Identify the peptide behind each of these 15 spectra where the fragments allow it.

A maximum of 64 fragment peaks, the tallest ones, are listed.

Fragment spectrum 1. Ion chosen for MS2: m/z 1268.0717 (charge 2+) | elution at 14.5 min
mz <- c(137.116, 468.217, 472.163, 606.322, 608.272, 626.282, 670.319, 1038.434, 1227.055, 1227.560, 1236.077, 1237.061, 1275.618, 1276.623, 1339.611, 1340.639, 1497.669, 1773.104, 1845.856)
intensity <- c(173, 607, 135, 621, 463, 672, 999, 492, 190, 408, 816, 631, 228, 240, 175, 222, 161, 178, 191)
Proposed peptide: K(+8.01)SEDGTPAEDGTPAATGGSQPPSM(+15.99)GR(+10.01) [0.55]
Identified fragments:
b4	468.22
y6-CH4SO	606.32
b6-H2O	608.27
b6	626.28
y6	670.32
b10	1038.43
y14-CH4SO	1275.62
y14-CH4SO M+1	1276.62
y14	1339.61
y16	1497.67

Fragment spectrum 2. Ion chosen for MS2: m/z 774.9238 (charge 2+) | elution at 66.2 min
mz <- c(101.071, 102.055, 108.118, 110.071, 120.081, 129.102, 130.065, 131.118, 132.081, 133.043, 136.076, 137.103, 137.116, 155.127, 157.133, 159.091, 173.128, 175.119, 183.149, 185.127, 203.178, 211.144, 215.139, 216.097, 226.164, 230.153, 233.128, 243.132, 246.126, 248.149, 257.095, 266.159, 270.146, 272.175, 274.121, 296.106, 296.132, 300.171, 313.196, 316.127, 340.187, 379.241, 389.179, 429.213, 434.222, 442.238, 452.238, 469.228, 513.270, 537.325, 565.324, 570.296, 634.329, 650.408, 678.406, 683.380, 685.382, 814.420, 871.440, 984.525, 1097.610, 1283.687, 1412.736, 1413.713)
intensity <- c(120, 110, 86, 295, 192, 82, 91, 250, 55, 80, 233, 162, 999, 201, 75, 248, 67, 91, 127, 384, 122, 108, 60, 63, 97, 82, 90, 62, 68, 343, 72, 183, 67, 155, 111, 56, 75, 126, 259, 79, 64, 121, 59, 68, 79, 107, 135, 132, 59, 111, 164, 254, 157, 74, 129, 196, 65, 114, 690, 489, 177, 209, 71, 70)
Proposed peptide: K(+8.01)EWLLGMLGAESAK(+8.01) [0.99]
Monoisotopic mass: 1547.8352 Da
Taxon: Homo sapiens
Residues whose order the peaks leave open: none
Identified fragments:
imm(E)	102.06
y1-H2O	137.12
y1	155.13
imm(W)	159.09
y2	226.16
b2-H2O	248.15
b2	266.16
int. WL-CO	272.18
int. WL	300.17
y3	313.20
int. EW	316.13
int. EWL	429.21
b3-H2O	434.22
y4	442.24
b3	452.24
y5	513.27
a4	537.33
b4	565.32
y6	570.30
a5	650.41
b5	678.41
y7	683.38
y8	814.42
y9	871.44
y10	984.53
y11	1097.61
y12	1283.69
y13	1412.74

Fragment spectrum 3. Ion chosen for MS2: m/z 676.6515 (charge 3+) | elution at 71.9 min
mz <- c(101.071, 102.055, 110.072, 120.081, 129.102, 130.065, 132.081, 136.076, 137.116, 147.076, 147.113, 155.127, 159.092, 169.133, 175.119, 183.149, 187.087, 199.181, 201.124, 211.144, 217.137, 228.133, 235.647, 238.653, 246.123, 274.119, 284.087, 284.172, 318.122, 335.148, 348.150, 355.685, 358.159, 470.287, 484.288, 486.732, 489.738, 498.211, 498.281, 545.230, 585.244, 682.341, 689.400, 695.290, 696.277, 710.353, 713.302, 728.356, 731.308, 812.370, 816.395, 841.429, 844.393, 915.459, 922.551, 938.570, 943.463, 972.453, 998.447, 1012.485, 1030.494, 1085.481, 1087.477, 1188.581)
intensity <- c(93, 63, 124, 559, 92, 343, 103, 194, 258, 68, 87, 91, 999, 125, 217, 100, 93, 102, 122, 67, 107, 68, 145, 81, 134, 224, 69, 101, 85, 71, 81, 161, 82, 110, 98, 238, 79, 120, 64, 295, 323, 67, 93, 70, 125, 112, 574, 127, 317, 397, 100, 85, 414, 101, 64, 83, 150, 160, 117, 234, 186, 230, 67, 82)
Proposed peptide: TRD(+57.02)DWLVSWVQSYC(+57.02)R [0.30]; TRDD(+57.02)WLVSWVQSYC(+57.02)R [0.30]; (+57.02)-TRDDWLVSWVQSYC(+57.02)R [0.10]
Identified fragments (first sequence):
imm(Q)	101.07
imm(Y)	136.08
imm(W)	159.09
y1	175.12
int. VQ	228.13
int. SW-CO	246.12
int. SW	274.12
y2-NH3	318.12
y2	335.15
y5-H2O^2	348.15
y3	498.21
b4	545.23
y4	585.24
y5-H2O	695.29
y5-NH3	696.28
y5	713.30
b5	731.31
y6	812.37
a6	816.40
b6	844.39
b7	943.46
y7	998.45
b8-H2O	1012.49
b8	1030.49
y8	1085.48

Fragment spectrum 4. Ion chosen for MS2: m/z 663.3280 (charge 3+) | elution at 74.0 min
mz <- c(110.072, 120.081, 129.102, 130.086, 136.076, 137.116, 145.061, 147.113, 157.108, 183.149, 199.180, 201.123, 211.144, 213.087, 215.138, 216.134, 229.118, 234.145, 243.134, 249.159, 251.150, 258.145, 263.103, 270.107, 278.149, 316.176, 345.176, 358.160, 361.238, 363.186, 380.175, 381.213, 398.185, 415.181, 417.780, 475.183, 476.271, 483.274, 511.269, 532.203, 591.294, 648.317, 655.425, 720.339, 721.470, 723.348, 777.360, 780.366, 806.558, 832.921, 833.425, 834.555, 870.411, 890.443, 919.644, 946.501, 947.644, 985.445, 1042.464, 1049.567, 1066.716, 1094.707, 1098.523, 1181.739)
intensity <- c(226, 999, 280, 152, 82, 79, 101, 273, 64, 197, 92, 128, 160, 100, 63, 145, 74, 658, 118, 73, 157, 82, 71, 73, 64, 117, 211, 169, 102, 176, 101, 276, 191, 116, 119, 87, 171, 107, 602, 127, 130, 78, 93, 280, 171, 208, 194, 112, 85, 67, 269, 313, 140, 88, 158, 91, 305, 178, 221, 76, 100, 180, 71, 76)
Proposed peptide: HLM(+15.99)LPDFD(+57.02)LLEDIESK [0.25]; HLM(+15.99)LPDFDLLED(+57.02)IESK [0.25]; HLM(+15.99)LPDFDLLE(+57.02)DIESK [0.20]
Identified fragments (first sequence):
imm(H)	110.07
imm(F)	120.08
y1-H2O	129.10
y1-NH3	130.09
y1	147.11
int. LP-CO	183.15
int. DI-CO	201.12
int. LP	211.14
int. PD	213.09
int. LE-CO	215.14
y2-H2O	216.13
int. DI	229.12
y2	234.15
int. LE	243.13
b2	251.15
int. DF	263.10
y3-H2O	345.18
int. LED	358.16
y3	363.19
b3-H2O	380.18
b3	398.19
y4	476.27
a4	483.27
b4	511.27
int. PDFD(+57.02)	532.20
y5	591.29
y6	720.34
b6	723.35
y7	833.43
b7	870.41
y8	946.50
b8	1042.46

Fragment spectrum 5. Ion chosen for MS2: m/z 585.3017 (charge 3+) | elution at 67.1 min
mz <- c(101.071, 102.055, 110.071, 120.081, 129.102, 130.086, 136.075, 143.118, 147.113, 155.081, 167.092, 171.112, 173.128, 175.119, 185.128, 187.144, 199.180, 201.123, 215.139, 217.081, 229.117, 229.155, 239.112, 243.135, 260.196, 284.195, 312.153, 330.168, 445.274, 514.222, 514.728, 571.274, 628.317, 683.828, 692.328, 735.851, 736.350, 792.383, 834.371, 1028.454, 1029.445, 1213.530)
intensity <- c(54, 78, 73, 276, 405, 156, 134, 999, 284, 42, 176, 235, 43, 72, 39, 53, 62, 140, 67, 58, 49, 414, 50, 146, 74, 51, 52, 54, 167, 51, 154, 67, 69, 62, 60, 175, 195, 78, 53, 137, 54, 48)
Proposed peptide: GLLSELLH(+57.02)NC(+57.02)DGQLK [0.70]
Identified fragments:
imm(Q)	101.07
imm(E)	102.06
imm(H)	110.07
y1-H2O	129.10
y1-NH3	130.09
a2	143.12
y1	147.11
b2	171.11
int. LS-CO	173.13
int. LS	201.12
int. EL-CO	215.14
int. SE	217.08
int. EL	243.14
y2	260.20
b3	284.20
int. LSE-H2O	312.15
int. LSE	330.17
y4	445.27
y8^2	514.73
y9^2	571.27
b12^2	683.83
y11^2	692.33
y12^2	735.85
y12^2 M+1	736.35
y13^2	792.38
y7	834.37
y8	1028.45

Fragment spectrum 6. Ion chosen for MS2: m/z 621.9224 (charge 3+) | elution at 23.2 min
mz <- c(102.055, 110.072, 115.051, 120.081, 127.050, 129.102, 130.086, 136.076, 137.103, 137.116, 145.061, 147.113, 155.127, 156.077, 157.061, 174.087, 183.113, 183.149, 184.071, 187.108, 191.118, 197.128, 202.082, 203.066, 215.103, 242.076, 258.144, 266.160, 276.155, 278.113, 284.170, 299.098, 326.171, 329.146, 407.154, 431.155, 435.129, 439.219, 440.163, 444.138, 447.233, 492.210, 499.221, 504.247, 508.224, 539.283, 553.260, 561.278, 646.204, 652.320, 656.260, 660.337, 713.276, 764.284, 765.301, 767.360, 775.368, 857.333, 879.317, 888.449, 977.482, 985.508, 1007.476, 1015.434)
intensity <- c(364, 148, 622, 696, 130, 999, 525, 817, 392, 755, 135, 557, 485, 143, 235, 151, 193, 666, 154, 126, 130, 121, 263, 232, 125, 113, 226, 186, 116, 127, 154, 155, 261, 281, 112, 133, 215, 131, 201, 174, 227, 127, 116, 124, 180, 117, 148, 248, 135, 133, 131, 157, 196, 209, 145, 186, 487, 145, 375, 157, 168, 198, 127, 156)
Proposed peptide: GGSDDSSKDPIDVNYEK with a calcium ion in place of two protons (+37.947 Da) (unlocalised) [0.90]
Taxon: Homo sapiens
Identified fragments:
imm(E)	102.06
b2	115.05
y1-H2O	129.10
y1-NH3	130.09
imm(Y)	136.08
y1	147.11
a3	174.09
b3-H2O	184.07
b3	202.08
y2-H2O	258.14
y2	276.16
b4-H2O	299.10
int. DPI	326.17
int. DVN	329.15
int. NYE	407.15
b9-H2O^2	435.13
y3	439.22
b9^2	444.14
int. DVNY	492.21
int. PIDVN	539.28
y4	553.26
b13^2	656.26
b14^2	713.28
y6	767.36

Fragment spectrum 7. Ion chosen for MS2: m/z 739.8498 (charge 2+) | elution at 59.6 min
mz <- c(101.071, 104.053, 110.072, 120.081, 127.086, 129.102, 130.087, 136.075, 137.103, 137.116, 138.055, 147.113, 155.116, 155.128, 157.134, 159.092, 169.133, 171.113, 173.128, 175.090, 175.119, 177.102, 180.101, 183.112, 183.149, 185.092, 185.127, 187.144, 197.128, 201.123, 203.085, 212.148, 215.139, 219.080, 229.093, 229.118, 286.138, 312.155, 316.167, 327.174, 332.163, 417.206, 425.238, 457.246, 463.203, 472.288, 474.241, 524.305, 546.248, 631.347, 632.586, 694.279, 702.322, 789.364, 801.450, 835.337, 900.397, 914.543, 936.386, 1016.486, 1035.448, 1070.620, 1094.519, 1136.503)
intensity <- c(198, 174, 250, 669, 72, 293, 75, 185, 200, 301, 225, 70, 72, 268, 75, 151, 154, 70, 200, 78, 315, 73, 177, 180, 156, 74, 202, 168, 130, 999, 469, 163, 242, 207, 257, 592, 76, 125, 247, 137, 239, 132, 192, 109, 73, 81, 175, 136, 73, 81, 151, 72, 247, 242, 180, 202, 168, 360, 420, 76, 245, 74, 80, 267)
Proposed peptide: MAIM(+15.99)VQSPMFDGK(+8.01) [0.90]; M(+15.99)AIMVQSPMFDGK(+8.01) [0.10]
Monoisotopic mass: 1477.6859 Da
Taxon: Homo sapiens
Residues whose order the peaks leave open: M1-A2, V5-Q6, P8-M9
Identified fragments (first sequence):
imm(Q)	101.07
imm(M)	104.05
imm(F)	120.08
y1-H2O	137.12
y1	155.13
a2	175.09
b2	203.09
y2	212.15
b3	316.17
y3	327.17
int. AIM(+15.99)	332.16
b4	463.20
y4	474.24
y6	702.32
y7	789.36
y8-NH3	900.40
y9	1016.49

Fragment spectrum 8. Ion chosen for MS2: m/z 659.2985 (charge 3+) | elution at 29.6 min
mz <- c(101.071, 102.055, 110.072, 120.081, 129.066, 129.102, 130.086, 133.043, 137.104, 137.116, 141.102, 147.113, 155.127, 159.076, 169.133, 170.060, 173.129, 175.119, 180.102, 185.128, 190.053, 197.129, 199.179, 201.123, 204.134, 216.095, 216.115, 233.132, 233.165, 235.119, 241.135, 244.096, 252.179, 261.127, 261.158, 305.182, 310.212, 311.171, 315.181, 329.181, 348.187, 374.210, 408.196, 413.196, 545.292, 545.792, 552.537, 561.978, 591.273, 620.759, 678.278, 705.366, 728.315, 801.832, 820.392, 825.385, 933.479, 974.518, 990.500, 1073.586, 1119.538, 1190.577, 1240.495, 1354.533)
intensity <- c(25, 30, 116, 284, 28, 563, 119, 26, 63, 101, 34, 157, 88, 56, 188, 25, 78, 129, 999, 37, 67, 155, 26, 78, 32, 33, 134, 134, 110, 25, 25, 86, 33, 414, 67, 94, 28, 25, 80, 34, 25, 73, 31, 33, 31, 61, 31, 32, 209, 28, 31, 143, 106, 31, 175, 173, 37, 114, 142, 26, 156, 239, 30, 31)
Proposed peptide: IM(+15.99)LFTNED(+57.02)NPHGNDSAK [0.40]; IM(+15.99)LFTNE(+57.02)DNPHGNDSAK [0.30]
Identified fragments (first sequence):
imm(E)	102.06
imm(H)	110.07
imm(F)	120.08
y1-H2O	129.10
y1-NH3	130.09
y1	147.11
b2-CH4SO	197.13
y2-NH3	201.12
a2	233.13
b2	261.13
y3	305.18
b3-CH4SO	310.21
b3	374.21
int. M(+15.99)LF	408.20
y8^2	413.20
y6	591.27
y11^2	620.76
y8	825.39

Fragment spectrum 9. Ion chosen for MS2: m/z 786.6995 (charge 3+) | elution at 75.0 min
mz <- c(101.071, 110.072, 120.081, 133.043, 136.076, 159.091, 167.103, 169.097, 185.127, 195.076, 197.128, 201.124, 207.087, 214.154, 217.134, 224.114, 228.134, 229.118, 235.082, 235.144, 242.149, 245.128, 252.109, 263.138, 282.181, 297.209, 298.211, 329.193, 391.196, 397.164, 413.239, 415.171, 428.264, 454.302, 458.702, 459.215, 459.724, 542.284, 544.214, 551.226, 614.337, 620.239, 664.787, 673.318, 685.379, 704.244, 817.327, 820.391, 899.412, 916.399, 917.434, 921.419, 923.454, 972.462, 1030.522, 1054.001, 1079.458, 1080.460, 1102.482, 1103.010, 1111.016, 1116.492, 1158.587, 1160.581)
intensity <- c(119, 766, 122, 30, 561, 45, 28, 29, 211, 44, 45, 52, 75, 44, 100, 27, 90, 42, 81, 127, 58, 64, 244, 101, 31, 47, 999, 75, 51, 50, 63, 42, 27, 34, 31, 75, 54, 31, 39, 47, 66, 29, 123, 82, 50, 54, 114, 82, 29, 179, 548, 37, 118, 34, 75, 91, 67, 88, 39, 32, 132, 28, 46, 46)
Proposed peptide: HNYEC(+57.02)LVYVQLPFM(+31.99)EDLR [0.40]
Identified fragments:
imm(Q)	101.07
imm(H)	110.07
imm(F)	120.08
imm(C(cam))	133.04
imm(Y)	136.08
a2	224.11
b2-NH3	235.08
b2	252.11
int. YVQ	391.20
b3-H2O	397.16
b3	415.17
b7^2	458.70
b4	544.21
b5	704.24
b6	817.33
b7	916.40
y7-H2O	921.42
y15^2	972.46
y16^2	1054.00
b8	1079.46
b8 M+1	1080.46
y17^2	1111.02

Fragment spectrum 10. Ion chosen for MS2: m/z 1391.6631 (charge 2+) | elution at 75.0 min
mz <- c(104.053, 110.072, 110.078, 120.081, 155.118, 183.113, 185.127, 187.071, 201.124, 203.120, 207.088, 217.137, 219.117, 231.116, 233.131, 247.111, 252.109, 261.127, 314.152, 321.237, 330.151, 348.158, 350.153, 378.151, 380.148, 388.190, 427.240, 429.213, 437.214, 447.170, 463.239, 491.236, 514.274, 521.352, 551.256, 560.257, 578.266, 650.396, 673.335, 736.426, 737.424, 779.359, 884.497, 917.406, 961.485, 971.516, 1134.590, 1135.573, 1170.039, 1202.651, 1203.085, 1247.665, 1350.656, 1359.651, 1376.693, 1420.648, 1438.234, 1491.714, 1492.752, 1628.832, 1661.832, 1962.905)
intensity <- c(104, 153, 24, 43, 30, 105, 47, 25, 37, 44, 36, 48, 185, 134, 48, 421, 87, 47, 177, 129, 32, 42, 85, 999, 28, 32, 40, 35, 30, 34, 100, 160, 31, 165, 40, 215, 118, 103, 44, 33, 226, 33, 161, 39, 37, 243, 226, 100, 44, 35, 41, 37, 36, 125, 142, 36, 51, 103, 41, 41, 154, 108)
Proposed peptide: M(+15.99)VMISLEGEDGLDEIYSFSESLR(+10.01)K(+8.01) [0.60]; MVM(+15.99)ISLEGEDGLDEIYSFSESLR(+10.01)K(+8.01) [0.40]
Taxon: Homo sapiens
Identified fragments (first sequence):
imm(M)	104.05
imm(F)	120.08
b2-CH4SO	183.11
int. EG	187.07
int. IS	201.12
int. VM-CO	203.12
a2	219.12
int. VM	231.12
b2	247.11
b3-CH4SO	314.15
y2	321.24
a3	350.15
b3	378.15
b4-CH4SO	427.24
a4	463.24
b4	491.24
y4	521.35
b5-H2O	560.26
b5	578.27
y5	650.40
b6-H2O	673.34
y6	737.42
y7	884.50
y8	971.52
y9	1134.59
y21^2	1203.09
y10	1247.67
y11	1376.69
y14	1661.83
y17	1962.91

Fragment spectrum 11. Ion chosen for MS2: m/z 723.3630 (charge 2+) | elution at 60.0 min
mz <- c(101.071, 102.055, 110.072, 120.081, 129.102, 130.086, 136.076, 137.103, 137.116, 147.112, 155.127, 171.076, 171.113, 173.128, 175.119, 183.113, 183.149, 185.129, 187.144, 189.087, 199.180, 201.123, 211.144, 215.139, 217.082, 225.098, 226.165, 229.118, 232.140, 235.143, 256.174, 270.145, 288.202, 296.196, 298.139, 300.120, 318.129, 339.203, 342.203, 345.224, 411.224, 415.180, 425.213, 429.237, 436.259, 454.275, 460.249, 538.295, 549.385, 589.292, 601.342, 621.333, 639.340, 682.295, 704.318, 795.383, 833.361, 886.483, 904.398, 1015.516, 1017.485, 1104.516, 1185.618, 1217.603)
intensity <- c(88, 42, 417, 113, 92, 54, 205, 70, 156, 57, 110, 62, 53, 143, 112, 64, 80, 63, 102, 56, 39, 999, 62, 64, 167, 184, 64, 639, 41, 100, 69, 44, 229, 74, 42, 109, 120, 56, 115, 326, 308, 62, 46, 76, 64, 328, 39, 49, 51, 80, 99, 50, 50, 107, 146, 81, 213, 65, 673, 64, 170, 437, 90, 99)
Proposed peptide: DIISIAEDED(+57.02)LR [0.50]; DIISIAEDE(+57.02)DLR [0.20]
Identified fragments (first sequence):
imm(E)	102.06
y1	175.12
int. IA	185.13
a2	201.12
b2	229.12
y2	288.20
b3	342.20
b4-H2O	411.22
int. ED(+57.02)L	415.18
b4	429.24
y3	460.25
y4	589.29
y5	704.32
y6	833.36
y7	904.40
y8	1017.49
y9	1104.52
y10	1217.60

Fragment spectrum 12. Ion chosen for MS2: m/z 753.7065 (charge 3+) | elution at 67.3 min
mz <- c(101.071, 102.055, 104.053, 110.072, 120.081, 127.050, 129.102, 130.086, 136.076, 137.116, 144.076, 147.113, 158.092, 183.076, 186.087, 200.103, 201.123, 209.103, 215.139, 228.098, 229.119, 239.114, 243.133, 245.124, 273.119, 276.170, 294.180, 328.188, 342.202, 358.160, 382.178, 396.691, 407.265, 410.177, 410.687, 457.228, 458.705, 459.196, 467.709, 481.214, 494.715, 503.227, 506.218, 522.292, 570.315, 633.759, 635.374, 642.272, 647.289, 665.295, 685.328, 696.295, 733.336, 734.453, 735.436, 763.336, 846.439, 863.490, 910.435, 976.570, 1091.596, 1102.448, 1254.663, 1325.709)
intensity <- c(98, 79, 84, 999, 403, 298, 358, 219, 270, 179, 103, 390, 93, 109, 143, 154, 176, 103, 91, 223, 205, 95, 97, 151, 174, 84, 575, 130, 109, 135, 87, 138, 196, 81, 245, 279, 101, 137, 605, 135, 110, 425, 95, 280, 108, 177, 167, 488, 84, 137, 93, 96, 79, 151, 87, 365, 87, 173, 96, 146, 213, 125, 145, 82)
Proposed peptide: (+57.02)-NTHATTHNAYDLEVIDIFK [0.50]; NTH(+57.02)ATTHNAYDLEVIDIFK [0.20]
Identified fragments (first sequence):
imm(E)	102.06
imm(H)	110.07
imm(F)	120.08
y1-H2O	129.10
y1-NH3	130.09
imm(Y)	136.08
a1	144.08
y1	147.11
int. NA-CO	158.09
int. NA	186.09
int. DL-CO	201.12
int. HA	209.10
int. LE-CO	215.14
int. DL	229.12
int. TH	239.11
int. LE	243.13
a2	245.12
b2	273.12
y2-H2O	276.17
y2	294.18
int. VID	328.19
int. LEV	342.20
int. DLE	358.16
y3	407.27
b3	410.18
b7^2	410.69
int. DLEV	457.23
b8-H2O^2	458.71
b8-NH3^2	459.20
b8^2	467.71
b4	481.21
b9-NH3^2	494.72
b9^2	503.23
y4	522.29
b11-NH3^2	633.76
y5	635.37
b11^2	642.27
b6-H2O	665.30
b13^2	763.34
y7	863.49
y8	976.57
y9	1091.60
y10	1254.66

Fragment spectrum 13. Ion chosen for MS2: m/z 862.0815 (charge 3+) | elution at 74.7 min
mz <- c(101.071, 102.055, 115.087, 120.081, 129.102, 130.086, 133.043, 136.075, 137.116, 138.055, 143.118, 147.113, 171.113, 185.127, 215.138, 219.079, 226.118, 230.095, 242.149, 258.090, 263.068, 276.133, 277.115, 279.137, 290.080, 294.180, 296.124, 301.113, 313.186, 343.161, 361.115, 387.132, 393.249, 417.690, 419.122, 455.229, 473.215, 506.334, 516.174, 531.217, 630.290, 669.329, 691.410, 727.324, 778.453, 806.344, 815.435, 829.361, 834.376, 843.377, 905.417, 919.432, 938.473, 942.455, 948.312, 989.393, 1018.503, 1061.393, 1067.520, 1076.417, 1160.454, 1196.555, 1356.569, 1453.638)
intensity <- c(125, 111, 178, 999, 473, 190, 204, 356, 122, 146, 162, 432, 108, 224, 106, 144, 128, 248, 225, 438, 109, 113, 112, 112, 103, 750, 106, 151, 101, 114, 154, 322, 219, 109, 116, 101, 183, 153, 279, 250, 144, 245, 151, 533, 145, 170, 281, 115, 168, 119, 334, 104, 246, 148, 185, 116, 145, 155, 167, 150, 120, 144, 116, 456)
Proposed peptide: VAD(+57.02)GMVFGALLPC(+57.02)EEC(+57.02)SGQLVFK [0.55]; VADGM(+57.02)VFGALLPC(+57.02)EEC(+57.02)SGQLVFK [0.15]
Identified fragments (first sequence):
imm(Q)	101.07
imm(E)	102.06
imm(F)	120.08
y1-H2O	129.10
y1-NH3	130.09
imm(C(cam))	133.04
a2	143.12
y1	147.11
b2	171.11
int. AL	185.13
int. PC(+57.02)-CO	230.10
int. QL	242.15
int. PC(+57.02)	258.09
int. FGA	276.13
int. C(+57.02)E	290.08
y2	294.18
int. AD(+57.02)G	301.11
b3	343.16
int. D(+57.02)GM	361.12
int. PC(+57.02)E	387.13
y3	393.25
int. C(+57.02)EE	419.12
y4	506.33
int. PC(+57.02)EE	516.17
b5	531.22
b6	630.29
y6	691.41
y12^2	727.32
y7	778.45
b8	834.38
b9	905.42
y8	938.47
b10	1018.50
y9	1067.52
y10	1196.56
y12	1453.64

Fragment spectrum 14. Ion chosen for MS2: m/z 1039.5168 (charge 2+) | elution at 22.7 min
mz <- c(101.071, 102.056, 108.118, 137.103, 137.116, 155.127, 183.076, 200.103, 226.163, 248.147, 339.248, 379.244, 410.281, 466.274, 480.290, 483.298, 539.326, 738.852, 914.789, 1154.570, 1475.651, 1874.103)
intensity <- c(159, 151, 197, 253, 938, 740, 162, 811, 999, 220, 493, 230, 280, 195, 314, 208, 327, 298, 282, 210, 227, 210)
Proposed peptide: K(+8.01)ELSQNTDESGLNDEAIAK(+8.01) [0.90]
Monoisotopic mass: 2077.0146 Da
Taxon: Homo sapiens
Residues whose order the peaks leave open: K1-L3, Q5-D8, E9-D14
Identified fragments:
imm(Q)	101.07
imm(E)	102.06
y1-H2O	137.12
y1	155.13
y2	226.16
b2-H2O	248.15
y3	339.25
b3	379.24
y4	410.28
b4	466.27
y5	539.33
y11	1154.57

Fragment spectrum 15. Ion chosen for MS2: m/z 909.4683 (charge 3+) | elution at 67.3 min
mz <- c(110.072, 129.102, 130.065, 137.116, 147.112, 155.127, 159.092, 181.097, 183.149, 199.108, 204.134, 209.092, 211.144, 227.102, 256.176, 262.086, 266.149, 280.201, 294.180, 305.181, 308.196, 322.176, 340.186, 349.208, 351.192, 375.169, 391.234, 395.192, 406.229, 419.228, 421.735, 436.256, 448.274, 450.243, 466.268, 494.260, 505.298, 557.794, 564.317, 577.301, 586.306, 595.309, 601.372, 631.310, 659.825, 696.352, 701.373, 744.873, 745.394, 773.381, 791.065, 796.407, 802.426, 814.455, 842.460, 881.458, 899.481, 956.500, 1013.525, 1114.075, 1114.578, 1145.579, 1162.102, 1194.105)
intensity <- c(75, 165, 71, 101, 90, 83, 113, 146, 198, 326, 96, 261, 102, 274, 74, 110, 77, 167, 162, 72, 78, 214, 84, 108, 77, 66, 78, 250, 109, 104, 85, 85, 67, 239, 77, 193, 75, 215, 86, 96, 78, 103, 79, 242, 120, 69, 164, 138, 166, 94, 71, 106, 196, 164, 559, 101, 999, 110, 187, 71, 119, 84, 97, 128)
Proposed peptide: EPLPPIQQHIWNM(+15.99)LNPPAE(+57.02)VTTK [0.20]; EPLPPIQQHIWNM(+15.99)LNPPAEVTTK(+57.02) [0.05]
Identified fragments (first sequence):
imm(H)	110.07
y1-H2O	129.10
y1	147.11
imm(W)	159.09
a2	199.11
b2-H2O	209.09
b2	227.10
int. PPA	266.15
int. PLP	308.20
b3-H2O	322.18
b3	340.19
y3	349.21
int. NM(+15.99)L	375.17
b4-H2O	419.23
int. PPIQ	436.26
y4	448.27
y8^2	450.24
int. PPIQQH	701.37
y20^3	796.41
y7	802.43
y8-H2O	881.46
y8	899.48
y9	1013.53
y19^2	1145.58
y20^2	1194.11

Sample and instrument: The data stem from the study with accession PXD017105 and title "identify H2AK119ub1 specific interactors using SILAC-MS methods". The sample was sourced from Homo sapiens. The study seeks nuclear proteins that bind specifically to nucleosomes carrying H2A lysine 119 monoubiquitination. Immobilised unmodified H2A or H2AK119ub1 mononucleosomes were incubated with SILAC light or heavy 293T nuclear extracts, and the pull-downs were combined and analysed in forward and label-swapped reverse experiments, each in duplicate. Sample conditions: strain: HEK293T; material: nuclear extract pull-down; extract: mononucleosome pull-down, in-gel digest; bait: H2AK119ub1 mononucleosome and unmodified H2A mononucleosome mixed. Peptides were generated by digestion with trypsin. Fragmentation: HCD; instrument: Q Exactive.